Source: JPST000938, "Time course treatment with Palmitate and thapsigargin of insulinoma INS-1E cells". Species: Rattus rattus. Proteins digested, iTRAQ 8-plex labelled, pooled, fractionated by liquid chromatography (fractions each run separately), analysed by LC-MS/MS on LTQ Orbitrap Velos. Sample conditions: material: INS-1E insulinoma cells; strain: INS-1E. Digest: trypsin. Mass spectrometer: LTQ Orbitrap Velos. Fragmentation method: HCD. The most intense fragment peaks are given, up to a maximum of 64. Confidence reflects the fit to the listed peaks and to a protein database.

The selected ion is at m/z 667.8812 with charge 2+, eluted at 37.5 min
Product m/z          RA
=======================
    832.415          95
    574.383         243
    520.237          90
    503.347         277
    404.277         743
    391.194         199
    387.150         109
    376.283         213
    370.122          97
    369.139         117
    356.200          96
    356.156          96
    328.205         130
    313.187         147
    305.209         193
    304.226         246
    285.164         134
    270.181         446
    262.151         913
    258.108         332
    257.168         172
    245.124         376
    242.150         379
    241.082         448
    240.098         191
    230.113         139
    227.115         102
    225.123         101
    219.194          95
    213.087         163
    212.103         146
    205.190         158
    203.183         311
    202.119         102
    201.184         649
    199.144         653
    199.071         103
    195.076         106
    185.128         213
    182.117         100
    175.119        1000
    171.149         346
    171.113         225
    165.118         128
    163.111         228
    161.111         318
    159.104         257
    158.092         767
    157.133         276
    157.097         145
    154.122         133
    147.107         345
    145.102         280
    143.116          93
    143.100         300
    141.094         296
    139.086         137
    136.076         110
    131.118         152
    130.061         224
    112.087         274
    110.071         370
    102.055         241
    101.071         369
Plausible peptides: {"[iTRAQ8plex]-VVALQEESR": "99%"}
Modifications: an iTRAQ 8-plex tag on the N-terminus
Theoretical neutral mass: 1333.7508 Da
Explained intensity: 38%
Bond coverage: 7 of 8
From protein: GRIP and coiled-coil domain-containing protein 2 (Gcc2, D3ZZL9)
Protein positions: 1290-1298
Residues the ladder does not order: L4-Q5
Annotation:
- 175.119: y1
- 262.151: y2
- 158.092: y1-NH3
- 404.277: b1
- 245.124: y2-NH3
- 101.071: imm Q
- 503.347: b2
- 112.087: imm R-NH3
- 574.383: b3
- 102.055: imm E
- 376.283: a1
- 391.194: y3
- 305.209: cleaved tag
- 313.187: ALQ internal
- 369.139: QEE-H2O internal
- 387.150: QEE internal
- 832.415: y7
- 520.237: y4